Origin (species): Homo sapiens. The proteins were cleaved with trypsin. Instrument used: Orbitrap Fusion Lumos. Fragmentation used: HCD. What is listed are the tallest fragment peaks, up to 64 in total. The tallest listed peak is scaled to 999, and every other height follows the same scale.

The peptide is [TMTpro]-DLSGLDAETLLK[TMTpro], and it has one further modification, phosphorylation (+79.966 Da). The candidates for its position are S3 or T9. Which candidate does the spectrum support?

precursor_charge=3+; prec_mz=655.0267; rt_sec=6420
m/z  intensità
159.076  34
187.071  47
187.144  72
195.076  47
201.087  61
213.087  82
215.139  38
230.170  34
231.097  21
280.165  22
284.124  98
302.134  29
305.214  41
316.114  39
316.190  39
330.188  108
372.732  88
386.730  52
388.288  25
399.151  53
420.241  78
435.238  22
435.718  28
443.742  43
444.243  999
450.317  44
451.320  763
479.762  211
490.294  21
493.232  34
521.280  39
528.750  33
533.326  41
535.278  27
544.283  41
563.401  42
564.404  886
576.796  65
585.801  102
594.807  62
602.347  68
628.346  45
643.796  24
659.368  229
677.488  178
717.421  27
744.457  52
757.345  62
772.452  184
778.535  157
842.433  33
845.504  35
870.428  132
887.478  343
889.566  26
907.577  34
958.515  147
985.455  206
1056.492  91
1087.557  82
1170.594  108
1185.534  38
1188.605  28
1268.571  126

There is a fit between y4 at 778.535, b5 at 870.428 and b6 at 985.455 and S3, and none between y4 at 778.535, b5 at 870.428 and b6 at 985.455 and T9. The modified residue is S3: [TMTpro]-DLS[Phospho]GLDAETLLK[TMTpro].

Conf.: 99%
Peak identities: 564.404 y2; 451.320 y1; 887.478 b6-H3PO4; 659.368 b4-H3PO4; 985.455 b6; 772.452 b5-H3PO4; 677.488 y3; 778.535 y4; 958.515 b7-H3PO4; 870.428 b5; 1268.571 b9-H2O; 284.124 AET-H2O internal; 1056.492 b7; 213.087 ET-H2O internal; 1087.557 b8-H3PO4; 420.241 b1; 187.144 TL-CO internal; 602.347 b3-H3PO4; 757.345 b4; 201.087 AE internal; 187.071 DA internal; 533.326 b2; 305.214 intact tag; 316.114 DAE internal; 1185.534 b8; 215.139 TL internal; 159.076 DA-CO internal; 907.577 y5; 842.433 a5; 302.134 AET internal; 1188.605 b9-H3PO4; 889.566 y5-H2O; 231.097 ET internal